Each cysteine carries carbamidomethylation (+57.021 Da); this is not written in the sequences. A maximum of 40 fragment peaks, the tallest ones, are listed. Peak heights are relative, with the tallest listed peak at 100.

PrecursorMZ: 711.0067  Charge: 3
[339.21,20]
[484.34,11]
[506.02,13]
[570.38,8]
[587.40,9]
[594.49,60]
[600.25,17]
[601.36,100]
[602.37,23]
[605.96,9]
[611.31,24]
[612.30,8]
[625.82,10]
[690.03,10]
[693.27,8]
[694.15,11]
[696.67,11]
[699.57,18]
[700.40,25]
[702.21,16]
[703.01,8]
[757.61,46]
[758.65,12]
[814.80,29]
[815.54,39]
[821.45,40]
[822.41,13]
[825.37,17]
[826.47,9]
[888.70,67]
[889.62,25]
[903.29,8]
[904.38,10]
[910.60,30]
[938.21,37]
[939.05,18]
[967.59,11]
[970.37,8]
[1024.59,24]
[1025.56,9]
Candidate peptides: {"QQVFDTMAAEGKDVSAYDR": "99%"}
Molecular formula: C90H139N25O33S
Precursor mass error: +13.8 ppm
Backbone bonds with an ion: 9 of 18
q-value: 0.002
Neutral mass: 2129.998 Da
Stretches of unproven order: T6-A8, G11-K12, D13-V14, S15-R19
Marked peaks:
611.31 y5
825.37 y7
506.02 y9 2+
570.38 y10 2+
605.96 y11 2+
757.61 y14 2+
814.80 y15 2+
888.70 y16 2+
938.21 y17 2+
625.82 y17 3+
693.27 y6-NH3
339.21 b3-NH3
600.25 b5-H2O
601.36 b5-NH3
904.38 b8-NH3
702.21 b6-NH3 or b13-H2O 2+
602.37 b5-NH3 M+1
612.30 y5 M+1
826.47 y7 M+1

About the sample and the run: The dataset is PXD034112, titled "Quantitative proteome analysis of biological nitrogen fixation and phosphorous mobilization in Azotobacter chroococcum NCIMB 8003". Recorded for this sample: organism: Azotobacter chroococcum; strain: NCIMB 8003; material: cells. The peptides come from proteins digested with trypsin. Mass spectrometer: Orbitrap Fusion. Fragmentation method: CID. Fragment masses are of low resolution, good to about 0.5 m/z.